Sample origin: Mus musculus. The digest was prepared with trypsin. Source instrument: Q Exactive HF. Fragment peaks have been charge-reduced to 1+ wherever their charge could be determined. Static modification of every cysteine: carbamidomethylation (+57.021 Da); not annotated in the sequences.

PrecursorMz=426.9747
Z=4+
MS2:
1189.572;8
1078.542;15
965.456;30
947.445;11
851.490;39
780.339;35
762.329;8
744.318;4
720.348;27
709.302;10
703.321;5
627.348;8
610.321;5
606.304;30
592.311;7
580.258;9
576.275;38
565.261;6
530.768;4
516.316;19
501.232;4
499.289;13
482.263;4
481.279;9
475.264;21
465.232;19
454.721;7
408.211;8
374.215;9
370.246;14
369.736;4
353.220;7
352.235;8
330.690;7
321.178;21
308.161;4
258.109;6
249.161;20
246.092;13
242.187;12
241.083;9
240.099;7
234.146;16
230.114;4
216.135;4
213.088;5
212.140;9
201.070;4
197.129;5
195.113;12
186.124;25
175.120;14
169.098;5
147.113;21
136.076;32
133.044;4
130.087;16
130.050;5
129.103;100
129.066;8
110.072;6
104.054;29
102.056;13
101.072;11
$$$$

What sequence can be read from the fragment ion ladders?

The precursor ion at m/z 426.9747 carries charge 4+, so its neutral mass is 1703.870 Da.

y series (read from the C-terminus; start 19.018, water plus a proton):
y1 147.113: +128.095 = K
y2 234.146: +87.033 = S
y3 321.178: +87.032 = S
y4 408.211: +87.033 = S
y5 465.232: +57.021 = G
y6 580.258: +115.026 = D
y7 709.302: +129.044 = E
y8 780.339: +71.037 = A
y10 965.456: +185.117 = possibly G + K
y11 1078.542: +113.086 = L/I
From the final y ion to the whole peptide (MH+): 626.33 = a gap, left open

Series: b; read from: N-terminus; start: a proton (1.007):
b2 242.187: +241.180 = possibly K + L/I
b3 370.246: +128.059 = Q
b4 499.289: +129.043 = E
b5 627.348: +128.059 = Q

These steps get as far as {241.180}QEQL{185.117}AEDGSSSK, leaving the gaps open. Mass does not tell L from I, so L stands for either.

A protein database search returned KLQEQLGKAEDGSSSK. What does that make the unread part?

Gap 241.180 -> KL (241.179)
Gap 185.117 -> GK (185.116)
Its calculated mass is 1703.869 Da, and the precursor gives 1703.870.

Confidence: secure, 99%
Peaks accounted for: [(147.113, "y1+ +K"), (234.146, "y2+ +S"), (321.178, "y3+ +S"), (408.211, "y4+ +S"), (465.232, "y5+ +G"), (580.258, "y6+ +D"), (709.302, "y7+ +E"), (780.339, "y8+ +A"), (454.721, "y9++ +K"), (965.456, "y10+ +G"), (1078.542, "y11+ +L"), (242.187, "b2+ +KL"), (370.246, "b3+ +Q"), (499.289, "b4+ +E"), (627.348, "b5+ +Q"), (129.103, "y1-H2O+"), (130.087, "y1-NH3+"), (216.135, "y2-H2O+"), (762.329, "y8-H2O+"), (947.445, "y10-H2O+"), (530.768, "y11-H2O++"), (1189.572, "y12-NH3+"), (352.235, "b3-H2O+"), (353.220, "b3-NH3+"), (481.279, "b4-H2O+"), (482.263, "b4-NH3+"), (610.321, "b5-NH3+"), (101.072, "Imm-Q"), (102.056, "Imm-E")]